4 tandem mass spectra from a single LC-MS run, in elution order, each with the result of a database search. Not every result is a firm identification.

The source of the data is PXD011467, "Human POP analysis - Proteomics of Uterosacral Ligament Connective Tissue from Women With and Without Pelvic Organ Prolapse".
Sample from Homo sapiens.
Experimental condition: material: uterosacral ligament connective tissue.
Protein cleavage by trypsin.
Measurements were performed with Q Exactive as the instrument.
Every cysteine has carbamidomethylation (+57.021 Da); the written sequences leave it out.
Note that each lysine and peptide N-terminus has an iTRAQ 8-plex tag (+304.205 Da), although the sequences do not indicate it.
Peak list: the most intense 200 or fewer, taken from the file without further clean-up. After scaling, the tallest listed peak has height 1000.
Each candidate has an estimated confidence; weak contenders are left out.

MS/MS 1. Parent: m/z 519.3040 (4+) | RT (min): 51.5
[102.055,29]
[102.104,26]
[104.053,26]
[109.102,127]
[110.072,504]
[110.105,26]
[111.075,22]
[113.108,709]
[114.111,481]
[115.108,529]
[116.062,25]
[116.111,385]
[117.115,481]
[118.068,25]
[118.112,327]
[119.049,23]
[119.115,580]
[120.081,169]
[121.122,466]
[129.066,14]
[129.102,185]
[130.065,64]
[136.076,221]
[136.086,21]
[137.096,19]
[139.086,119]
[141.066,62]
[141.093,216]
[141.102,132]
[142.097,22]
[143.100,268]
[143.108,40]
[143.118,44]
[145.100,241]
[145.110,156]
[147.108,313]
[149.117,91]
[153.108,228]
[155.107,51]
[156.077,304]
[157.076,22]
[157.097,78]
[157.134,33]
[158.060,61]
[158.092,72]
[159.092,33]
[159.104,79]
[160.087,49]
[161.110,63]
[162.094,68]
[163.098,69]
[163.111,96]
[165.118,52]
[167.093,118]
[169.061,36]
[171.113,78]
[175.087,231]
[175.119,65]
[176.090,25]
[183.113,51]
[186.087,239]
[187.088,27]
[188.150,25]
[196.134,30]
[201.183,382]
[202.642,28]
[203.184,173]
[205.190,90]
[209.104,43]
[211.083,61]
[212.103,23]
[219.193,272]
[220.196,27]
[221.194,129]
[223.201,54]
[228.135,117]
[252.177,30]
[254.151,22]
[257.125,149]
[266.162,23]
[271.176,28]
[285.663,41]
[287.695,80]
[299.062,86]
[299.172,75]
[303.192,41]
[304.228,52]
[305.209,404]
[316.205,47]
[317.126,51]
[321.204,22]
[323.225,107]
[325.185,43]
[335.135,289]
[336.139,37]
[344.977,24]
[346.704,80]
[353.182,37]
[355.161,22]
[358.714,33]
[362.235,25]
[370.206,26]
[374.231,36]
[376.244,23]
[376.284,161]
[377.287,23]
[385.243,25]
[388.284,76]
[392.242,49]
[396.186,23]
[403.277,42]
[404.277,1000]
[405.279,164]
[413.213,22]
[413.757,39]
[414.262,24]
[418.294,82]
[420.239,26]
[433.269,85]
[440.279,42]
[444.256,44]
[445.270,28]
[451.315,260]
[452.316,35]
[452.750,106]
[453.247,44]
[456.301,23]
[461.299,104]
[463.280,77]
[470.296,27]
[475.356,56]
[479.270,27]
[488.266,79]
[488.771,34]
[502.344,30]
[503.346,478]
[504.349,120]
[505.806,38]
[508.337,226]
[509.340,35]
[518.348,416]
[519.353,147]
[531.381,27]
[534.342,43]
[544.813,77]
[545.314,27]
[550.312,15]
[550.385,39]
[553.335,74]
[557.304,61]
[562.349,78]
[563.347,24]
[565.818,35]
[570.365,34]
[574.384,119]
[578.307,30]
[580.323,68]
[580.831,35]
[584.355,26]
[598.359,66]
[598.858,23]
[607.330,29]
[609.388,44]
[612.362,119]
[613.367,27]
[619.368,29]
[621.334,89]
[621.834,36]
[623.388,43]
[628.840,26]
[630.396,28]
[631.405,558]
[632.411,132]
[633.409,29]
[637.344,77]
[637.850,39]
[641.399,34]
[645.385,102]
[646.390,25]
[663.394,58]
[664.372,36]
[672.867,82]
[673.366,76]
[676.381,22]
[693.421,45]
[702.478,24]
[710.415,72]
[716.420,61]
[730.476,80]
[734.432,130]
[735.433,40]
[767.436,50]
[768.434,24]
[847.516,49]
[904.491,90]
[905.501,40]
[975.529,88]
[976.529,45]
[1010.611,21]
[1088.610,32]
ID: VVAGVANALAHKYH(+15.99) (less likely, 35%)
Marked peaks:
335.14	y2
767.44	y3
904.49	y4
452.75	y4^2
975.53	y5
488.27	y5^2
1088.61	y6
544.81	y6^2
580.32	y7^2
637.34	y8^2
672.87	y9^2
404.28	b1
503.35	b2
574.38	b3
631.41	b4
730.48	b5
317.13	y2-18
628.84	y8-17^2
645.39	b11-18^2
376.28	a1
475.36	a2
702.48	a5
228.14	internal-VAG
257.13	internal-ANA
299.17	internal-NAL
370.21	internal-ANAL
641.40	internal-AHK
110.07	Imm-H
136.08	Imm-Y
305.21	intact tag
113.11	reporter
114.11	reporter
115.11	reporter
116.11	reporter
117.12	reporter
118.11	reporter
119.12	reporter
121.12	reporter
111.08	Imm-H 13C
336.14	y2 13C
377.29	a1 13C
405.28	b1 13C
453.25	y4^2 13C
488.77	y5^2 13C
504.35	b2 13C
545.31	y6^2 13C
632.41	b4 13C
633.41	b4 13C2
637.85	y8^2 13C
673.37	y9^2 13C
768.43	y3 13C
905.50	y4 13C
976.53	y5 13C

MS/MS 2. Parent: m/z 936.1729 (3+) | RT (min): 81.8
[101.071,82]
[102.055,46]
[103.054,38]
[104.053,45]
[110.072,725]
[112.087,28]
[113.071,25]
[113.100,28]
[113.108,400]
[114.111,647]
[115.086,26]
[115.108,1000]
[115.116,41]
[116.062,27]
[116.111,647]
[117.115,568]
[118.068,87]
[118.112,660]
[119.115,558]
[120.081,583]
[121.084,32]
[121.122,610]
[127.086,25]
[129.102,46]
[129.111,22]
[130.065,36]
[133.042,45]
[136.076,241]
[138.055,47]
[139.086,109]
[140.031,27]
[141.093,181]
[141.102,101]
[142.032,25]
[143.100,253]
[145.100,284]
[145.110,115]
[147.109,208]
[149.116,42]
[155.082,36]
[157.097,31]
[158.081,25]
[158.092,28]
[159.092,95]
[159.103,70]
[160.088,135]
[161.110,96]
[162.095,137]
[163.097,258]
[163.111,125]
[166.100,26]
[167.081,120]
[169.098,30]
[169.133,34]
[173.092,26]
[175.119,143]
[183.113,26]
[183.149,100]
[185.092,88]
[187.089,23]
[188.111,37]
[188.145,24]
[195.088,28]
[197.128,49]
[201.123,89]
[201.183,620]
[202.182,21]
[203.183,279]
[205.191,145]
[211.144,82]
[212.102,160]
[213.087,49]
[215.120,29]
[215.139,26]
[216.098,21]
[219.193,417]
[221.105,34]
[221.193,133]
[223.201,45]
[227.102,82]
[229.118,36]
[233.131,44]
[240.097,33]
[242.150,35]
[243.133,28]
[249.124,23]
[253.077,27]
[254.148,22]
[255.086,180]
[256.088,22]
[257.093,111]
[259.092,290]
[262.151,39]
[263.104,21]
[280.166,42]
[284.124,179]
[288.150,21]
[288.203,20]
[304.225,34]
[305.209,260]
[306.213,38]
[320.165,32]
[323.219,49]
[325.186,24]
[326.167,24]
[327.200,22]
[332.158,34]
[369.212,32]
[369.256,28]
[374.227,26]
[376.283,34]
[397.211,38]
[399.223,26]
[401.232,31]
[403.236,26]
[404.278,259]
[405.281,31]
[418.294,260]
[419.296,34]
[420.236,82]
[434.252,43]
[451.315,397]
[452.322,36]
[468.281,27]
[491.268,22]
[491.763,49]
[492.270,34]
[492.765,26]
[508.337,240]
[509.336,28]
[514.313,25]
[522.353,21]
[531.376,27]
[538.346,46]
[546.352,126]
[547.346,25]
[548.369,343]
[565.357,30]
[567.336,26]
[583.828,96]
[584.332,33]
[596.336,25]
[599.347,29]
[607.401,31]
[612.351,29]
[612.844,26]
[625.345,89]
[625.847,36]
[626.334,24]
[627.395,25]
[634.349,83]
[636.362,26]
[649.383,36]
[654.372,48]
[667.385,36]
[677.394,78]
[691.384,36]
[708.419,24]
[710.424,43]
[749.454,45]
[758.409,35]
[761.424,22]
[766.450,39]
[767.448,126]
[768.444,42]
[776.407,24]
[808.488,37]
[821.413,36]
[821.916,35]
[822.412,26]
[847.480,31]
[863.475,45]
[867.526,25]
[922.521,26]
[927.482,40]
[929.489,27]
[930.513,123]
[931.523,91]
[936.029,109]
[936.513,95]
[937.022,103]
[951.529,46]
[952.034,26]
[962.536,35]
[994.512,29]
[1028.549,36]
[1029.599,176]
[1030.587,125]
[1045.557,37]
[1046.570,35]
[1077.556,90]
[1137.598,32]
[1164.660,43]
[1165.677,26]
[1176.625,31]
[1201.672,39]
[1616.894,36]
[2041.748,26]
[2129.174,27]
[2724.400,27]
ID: VYSIYVHTVCDPLFEAVGK isolated at M+1 (almost certain, 99%)
Monoisotopic mass: 2804.5032 Da
Matched intensity: 44%
Marked peaks:
451.32	y1
508.34	y2
607.40	y3
404.28	b1
567.34	b2
654.37	b3
767.45	b4
930.51	b5
1029.60	b6
583.83	b7^2
634.35	b8^2
821.41	b11^2
929.49	y14-18^2
636.36	b3-18
749.45	b4-18
625.35	b8-18^2
376.28	a1
326.17	internal-DPL
102.06	Imm-E
110.07	Imm-H
133.04	Imm-C(cam)
136.08	Imm-Y
305.21	intact tag
113.11	reporter
114.11	reporter
115.11	reporter
115.12	reporter
116.11	reporter
117.12	reporter
118.11	reporter
119.12	reporter
121.12	reporter
306.21	intact tag 13C
405.28	b1 13C
452.32	y1 13C
509.34	y2 13C
584.33	b7^2 13C
625.85	b8-18^2 13C
821.92	b11^2 13C
822.41	b11^2 13C2
931.52	b5 13C

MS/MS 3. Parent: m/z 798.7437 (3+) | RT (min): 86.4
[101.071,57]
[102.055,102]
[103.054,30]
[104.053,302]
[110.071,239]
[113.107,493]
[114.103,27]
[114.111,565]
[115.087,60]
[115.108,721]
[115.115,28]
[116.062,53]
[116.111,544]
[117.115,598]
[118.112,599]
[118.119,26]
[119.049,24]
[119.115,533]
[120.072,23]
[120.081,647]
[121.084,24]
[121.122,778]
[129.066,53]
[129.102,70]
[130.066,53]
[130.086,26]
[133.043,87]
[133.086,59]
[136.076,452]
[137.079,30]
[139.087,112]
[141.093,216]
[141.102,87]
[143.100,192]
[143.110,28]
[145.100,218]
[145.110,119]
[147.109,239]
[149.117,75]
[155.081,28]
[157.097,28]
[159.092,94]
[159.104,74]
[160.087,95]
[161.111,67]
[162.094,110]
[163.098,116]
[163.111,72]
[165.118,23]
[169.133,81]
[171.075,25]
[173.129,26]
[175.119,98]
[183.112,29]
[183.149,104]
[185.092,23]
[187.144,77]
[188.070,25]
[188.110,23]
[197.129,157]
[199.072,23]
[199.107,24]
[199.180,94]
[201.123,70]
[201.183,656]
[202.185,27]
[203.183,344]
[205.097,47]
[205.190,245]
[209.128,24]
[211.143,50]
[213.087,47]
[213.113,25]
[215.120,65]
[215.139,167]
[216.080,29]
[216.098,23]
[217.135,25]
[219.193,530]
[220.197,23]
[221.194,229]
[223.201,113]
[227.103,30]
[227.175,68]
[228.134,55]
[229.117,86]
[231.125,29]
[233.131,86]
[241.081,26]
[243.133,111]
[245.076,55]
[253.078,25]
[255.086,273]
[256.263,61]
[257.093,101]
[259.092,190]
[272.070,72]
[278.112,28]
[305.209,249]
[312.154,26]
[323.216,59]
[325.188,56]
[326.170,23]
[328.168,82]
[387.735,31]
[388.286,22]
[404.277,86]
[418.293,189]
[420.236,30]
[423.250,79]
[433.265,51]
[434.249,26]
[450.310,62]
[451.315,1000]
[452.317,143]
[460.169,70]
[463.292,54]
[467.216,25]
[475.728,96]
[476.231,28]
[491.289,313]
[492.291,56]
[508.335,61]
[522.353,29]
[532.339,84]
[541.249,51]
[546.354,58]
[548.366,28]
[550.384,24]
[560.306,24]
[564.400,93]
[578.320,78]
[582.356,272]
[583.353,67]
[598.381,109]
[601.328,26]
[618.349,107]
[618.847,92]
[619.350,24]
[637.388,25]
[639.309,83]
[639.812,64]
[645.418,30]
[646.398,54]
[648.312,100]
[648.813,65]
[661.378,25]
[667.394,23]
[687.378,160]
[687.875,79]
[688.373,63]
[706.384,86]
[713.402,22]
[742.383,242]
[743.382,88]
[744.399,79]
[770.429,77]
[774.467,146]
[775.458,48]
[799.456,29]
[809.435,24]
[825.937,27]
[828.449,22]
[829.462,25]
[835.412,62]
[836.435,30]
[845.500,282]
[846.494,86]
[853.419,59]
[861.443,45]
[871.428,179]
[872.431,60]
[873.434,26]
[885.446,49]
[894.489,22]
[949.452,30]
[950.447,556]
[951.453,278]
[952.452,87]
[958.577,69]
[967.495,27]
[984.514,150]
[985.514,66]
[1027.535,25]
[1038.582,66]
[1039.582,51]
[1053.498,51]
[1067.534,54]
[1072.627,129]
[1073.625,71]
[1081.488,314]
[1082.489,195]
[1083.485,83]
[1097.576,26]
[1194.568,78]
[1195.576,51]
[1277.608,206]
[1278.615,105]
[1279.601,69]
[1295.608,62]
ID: WSQEDMLTLLECMK isolated at M+2 (almost certain, 99%)
Monoisotopic mass: 2391.2098 Da
Matched intensity: 46%
Marked peaks:
451.32	y1
582.36	y2
742.38	y3
871.43	y4
984.51	y5
491.29	b1
578.32	b2
706.38	b3
835.41	b4
950.45	b5
1081.49	b6
1194.57	b7
1295.61	b8
853.42	y4-18
560.31	b2-18
1277.61	b8-18
463.29	a1
1053.50	a6
101.07	Imm-Q
102.06	Imm-E
104.05	Imm-M
133.04	Imm-C(cam)
159.09	Imm-W
305.21	intact tag
113.11	reporter
114.10	reporter
114.11	reporter
115.11	reporter
115.12	reporter
116.11	reporter
117.12	reporter
118.11	reporter
118.12	reporter
119.12	reporter
121.12	reporter
452.32	y1 13C
492.29	b1 13C
743.38	y3 13C
872.43	y4 13C
873.43	y4 13C2
951.45	b5 13C
952.45	b5 13C2
985.51	y5 13C
1082.49	b6 13C
1083.49	b6 13C2
1195.58	b7 13C
1278.62	b8-18 13C

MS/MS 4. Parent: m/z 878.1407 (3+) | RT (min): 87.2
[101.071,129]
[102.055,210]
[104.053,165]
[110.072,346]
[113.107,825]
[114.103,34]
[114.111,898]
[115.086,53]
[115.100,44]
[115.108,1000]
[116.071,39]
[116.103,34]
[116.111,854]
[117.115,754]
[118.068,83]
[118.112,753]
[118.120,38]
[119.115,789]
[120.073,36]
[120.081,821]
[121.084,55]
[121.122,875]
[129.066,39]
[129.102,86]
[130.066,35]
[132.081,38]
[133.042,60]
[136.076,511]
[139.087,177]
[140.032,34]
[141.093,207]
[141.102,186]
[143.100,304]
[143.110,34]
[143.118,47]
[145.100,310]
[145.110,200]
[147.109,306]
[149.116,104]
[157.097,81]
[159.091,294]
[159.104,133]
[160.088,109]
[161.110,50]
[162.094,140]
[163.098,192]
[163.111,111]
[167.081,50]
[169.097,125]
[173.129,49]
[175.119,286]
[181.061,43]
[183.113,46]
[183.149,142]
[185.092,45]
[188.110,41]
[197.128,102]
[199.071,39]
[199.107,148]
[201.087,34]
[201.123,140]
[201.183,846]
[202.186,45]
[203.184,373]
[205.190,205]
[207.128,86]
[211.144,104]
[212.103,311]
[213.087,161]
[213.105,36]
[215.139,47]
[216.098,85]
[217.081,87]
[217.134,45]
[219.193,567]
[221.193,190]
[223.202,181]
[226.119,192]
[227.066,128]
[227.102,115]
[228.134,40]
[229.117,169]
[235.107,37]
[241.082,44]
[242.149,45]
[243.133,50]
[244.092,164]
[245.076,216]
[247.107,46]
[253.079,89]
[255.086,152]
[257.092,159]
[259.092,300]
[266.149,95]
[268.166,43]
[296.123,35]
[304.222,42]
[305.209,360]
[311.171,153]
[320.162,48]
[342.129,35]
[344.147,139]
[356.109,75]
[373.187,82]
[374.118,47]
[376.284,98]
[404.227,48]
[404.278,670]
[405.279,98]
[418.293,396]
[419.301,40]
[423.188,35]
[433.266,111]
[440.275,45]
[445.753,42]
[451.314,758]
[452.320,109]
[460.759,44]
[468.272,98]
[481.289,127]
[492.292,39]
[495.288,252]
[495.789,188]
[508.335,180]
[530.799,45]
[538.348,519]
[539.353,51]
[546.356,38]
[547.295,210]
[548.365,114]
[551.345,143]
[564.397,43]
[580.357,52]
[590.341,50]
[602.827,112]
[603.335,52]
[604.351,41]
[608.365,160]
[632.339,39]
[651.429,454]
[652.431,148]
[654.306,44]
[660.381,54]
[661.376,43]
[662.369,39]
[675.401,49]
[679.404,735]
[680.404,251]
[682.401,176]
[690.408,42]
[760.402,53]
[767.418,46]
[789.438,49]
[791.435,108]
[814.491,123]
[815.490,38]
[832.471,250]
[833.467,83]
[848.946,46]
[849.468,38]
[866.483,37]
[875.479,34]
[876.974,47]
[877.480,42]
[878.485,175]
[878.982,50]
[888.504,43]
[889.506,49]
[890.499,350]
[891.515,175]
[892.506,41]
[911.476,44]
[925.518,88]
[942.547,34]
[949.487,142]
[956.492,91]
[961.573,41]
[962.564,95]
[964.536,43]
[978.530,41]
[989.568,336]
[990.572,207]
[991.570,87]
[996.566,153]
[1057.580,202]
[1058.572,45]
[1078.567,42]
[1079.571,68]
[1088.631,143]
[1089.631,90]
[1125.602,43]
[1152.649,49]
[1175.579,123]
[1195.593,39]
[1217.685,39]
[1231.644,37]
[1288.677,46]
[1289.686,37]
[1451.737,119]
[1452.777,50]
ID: VFGAPNVVEDEIDQYLSK isolated at M+1 (almost certain, 99%)
Monoisotopic mass: 2630.4053 Da
Matched intensity: 46%
Marked peaks:
451.31	y1
538.35	y2
651.43	y3
814.49	y4
942.55	y5
1057.58	y6
404.28	b1
551.35	b2
608.37	b3
679.40	b4
890.50	b6
989.57	b7
1088.63	b8
925.52	y5-17
1152.65	y7-18
376.28	a1
961.57	a7
226.12	internal-GAP
311.17	internal-PNV
356.11	internal-EDE-18
373.19	internal-FGAP
374.12	internal-EDE
654.31	internal-PNVVED
101.07	Imm-Q
102.06	Imm-E
136.08	Imm-Y
305.21	intact tag
113.11	reporter
114.10	reporter
114.11	reporter
115.11	reporter
116.10	reporter
116.11	reporter
117.12	reporter
118.11	reporter
118.12	reporter
119.12	reporter
121.12	reporter
405.28	b1 13C
452.32	y1 13C
539.35	y2 13C
652.43	y3 13C
680.40	b4 13C
815.49	y4 13C
990.57	b7 13C
991.57	b7 13C2
1089.63	b8 13C